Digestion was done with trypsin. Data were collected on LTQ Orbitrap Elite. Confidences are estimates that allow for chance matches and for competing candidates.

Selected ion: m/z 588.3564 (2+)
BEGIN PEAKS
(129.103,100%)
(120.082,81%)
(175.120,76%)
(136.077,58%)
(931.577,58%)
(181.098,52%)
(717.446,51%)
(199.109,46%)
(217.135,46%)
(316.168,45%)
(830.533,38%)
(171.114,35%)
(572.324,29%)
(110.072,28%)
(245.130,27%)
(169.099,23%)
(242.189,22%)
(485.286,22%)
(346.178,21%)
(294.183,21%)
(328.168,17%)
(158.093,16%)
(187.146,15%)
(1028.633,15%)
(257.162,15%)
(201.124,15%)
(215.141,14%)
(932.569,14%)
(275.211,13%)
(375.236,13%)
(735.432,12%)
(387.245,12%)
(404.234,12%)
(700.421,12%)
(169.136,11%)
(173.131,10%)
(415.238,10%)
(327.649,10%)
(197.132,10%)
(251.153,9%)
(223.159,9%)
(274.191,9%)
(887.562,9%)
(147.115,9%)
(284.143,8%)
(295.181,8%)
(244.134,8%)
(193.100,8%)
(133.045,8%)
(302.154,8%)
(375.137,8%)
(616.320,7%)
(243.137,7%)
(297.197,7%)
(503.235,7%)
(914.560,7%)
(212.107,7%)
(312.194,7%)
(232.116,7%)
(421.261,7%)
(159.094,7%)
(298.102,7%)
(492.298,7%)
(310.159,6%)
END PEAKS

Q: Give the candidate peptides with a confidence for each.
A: FPTLKPAFVR
Match probability: 0.99

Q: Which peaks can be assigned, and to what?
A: immonium F 120.082, y1 175.120, y8 931.577, int(PT-H2O) 181.098, y6 717.446, int(PT) 199.109, a2 217.135, int(PAF) 316.168, y7 830.533, int(PT-CO) 171.114, y5-NH3 572.324, b2 245.130, int(PA) 169.099, int(LK) 242.189, b3 346.178, b5++ 294.183, b3-H2O 328.168, y1-NH3 158.093, int(TL-CO) 187.146, y9 1028.633, y2-NH3 257.162, int(TL) 215.141, y3-NH3 404.234, y6-NH3 700.421, int(PAFV) 415.238, int(TL-H2O) 197.132, y2 274.191, y5++ 295.181, int(KPA) 297.197, y8-NH3 914.560, int(PTL) 312.194, y3 421.261, y4 492.298